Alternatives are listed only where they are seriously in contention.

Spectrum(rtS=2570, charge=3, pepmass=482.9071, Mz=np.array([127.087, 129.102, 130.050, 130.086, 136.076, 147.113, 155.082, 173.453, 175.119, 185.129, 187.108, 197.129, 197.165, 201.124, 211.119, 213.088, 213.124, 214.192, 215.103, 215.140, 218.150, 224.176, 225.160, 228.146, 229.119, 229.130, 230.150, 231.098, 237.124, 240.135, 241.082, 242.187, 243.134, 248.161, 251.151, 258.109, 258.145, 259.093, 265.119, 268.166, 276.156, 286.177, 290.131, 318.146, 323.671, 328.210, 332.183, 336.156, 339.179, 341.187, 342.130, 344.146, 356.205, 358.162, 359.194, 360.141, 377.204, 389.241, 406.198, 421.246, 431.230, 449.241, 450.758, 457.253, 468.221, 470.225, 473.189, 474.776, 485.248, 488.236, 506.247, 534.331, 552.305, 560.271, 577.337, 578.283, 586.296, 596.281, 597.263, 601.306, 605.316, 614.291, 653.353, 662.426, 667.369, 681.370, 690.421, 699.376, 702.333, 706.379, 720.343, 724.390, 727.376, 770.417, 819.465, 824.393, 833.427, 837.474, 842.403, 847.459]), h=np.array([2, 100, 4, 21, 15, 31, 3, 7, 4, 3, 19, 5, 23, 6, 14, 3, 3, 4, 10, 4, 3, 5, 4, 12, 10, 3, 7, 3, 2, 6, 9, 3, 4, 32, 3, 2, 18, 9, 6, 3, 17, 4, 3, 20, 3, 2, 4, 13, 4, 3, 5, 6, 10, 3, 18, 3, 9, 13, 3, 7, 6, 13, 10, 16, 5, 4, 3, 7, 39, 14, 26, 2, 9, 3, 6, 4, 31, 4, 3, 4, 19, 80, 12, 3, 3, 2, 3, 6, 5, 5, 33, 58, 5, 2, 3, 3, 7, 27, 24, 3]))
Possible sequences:
- ARQEELDVEETK - 50%
- ARQEEIDVEETK - 50%
Observed mass: 1445.699 Da
Fragment ions for the leading candidate: 147.11 [y1]; 248.16 [y2]; 377.20 [y3]; 506.25 [y4]; 605.32 [y5]; 720.34 [y6]; 833.43 [y7]; 228.15 [b2]; 356.21 [b3]; 485.25 [b4]; 614.29 [b5]; 727.38 [b6]; 842.40 [b7]; 129.10 [y1-H2O]; 130.09 [y1-NH3]; 230.15 [y2-H2O]; 359.19 [y3-H2O]; 488.24 [y4-H2O]; 702.33 [y6-H2O]; 211.12 [b2-NH3]; 339.18 [b3-NH3]; 468.22 [b4-NH3]; 596.28 [b5-H2O]; 597.26 [b5-NH3]; 824.39 [b7-H2O]; 328.21 [a3]; 457.25 [a4]; 586.30 [a5]; 699.38 [a6]; 342.13 [EET-H2O internal]; 344.15 [DVE internal]; 358.16 [ELD internal]; 360.14 [EET internal]; 473.19 [DVEE internal]
Looks chimeric with: KIATYIEK (2+, m/z 483.29): 242.19 [b2]; 276.16 [y2]; 389.24 [y3]; 552.31 [y4]; 577.34 [b5]; 653.35 [y5]; 690.42 [b6]; 724.39 [y6]; 819.47 [b7]; 837.47 [y7]

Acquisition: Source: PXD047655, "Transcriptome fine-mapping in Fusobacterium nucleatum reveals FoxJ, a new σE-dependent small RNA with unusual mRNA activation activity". The sample was obtained from Fusobacterium nucleatum subsp. nucleatum ATCC 23726. The sample: strain: ATCC 23726; material: cells; genome: NZ_CP028109.1. Digest: trypsin. Run on Orbitrap Fusion, fragmented with HCD.